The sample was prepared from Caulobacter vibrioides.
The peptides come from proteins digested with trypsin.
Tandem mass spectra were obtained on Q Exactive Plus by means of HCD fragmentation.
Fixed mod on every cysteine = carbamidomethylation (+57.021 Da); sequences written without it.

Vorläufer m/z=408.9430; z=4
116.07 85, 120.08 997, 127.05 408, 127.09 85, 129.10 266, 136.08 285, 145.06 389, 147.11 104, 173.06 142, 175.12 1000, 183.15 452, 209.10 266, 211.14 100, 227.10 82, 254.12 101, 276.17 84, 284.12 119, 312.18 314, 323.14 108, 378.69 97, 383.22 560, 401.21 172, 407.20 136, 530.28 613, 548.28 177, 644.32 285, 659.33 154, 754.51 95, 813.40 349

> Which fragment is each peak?
175.12 (y1); 312.18 (y2); 383.22 (y3); 530.28 (y4); 659.33 (y5); 378.69 (y6++); 813.40 (y7); 407.20 (y7++); 173.06 (b2); 145.06 (a2); 183.15 (internal-PI-CO); 209.10 (internal-AH); 211.14 (internal-PI); 227.10 (internal-PE); 284.12 (internal-GPE); 323.14 (internal-NAH); 120.08 (imm(F))

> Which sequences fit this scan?
  DGDNAHPIGPEFAHR (prob. 0.99)

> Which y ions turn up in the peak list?
y1, y2, y3, y4, y5, y6 and y7.